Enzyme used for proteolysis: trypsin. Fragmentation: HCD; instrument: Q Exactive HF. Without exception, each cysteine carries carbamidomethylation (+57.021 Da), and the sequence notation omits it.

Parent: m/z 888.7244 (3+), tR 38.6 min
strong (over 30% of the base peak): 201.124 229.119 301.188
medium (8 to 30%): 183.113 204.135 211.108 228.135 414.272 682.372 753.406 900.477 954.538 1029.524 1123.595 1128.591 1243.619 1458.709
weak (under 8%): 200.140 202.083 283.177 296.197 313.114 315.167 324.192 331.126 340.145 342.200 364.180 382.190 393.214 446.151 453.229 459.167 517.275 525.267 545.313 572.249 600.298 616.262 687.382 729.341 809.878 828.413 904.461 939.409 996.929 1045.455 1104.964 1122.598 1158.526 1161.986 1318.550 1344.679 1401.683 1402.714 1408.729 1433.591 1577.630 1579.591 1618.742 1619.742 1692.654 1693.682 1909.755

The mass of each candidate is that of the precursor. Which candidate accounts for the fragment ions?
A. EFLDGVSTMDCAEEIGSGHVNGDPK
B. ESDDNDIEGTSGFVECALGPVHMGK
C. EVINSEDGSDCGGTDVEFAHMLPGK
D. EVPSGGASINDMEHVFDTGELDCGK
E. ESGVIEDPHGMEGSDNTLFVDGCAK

EVINSEDGSDCGGTDVEFAHMLPGK, listed as C. Matched b and y ions stand at 1 for A, 1 for B, 21 for C, 3 for D and 0 for E.

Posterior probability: 99%
Annotated peaks: y3 = 301.188, a2 = 201.124, b2 = 229.119, y4 = 414.272, internal IN = 228.135, y6 = 682.372, y9 = 1029.524, y2 = 204.135, y8 = 900.477, y7 = 753.406, b2-H2O = 211.108, y14 = 1458.709, y10 = 1128.591, y11 = 1243.619, internal NS = 202.083, y5 = 545.313, y18++ = 939.409, b3-H2O = 324.192, y3-H2O = 283.177, y13 = 1401.683, y15++ = 809.878, y19++ = 996.929, y15 iso1 = 1619.742, internal INS = 315.167, b3 = 342.200, internal HML = 382.190, y21++ = 1104.964, internal NSE = 331.126, y12 = 1344.679, internal NSE-H2O = 313.114, y22++ = 1161.986, internal IN-CO = 200.140, y15 = 1618.742, internal AHML = 453.229, b5-H2O = 525.267, internal NSED = 446.151, internal AHM = 340.145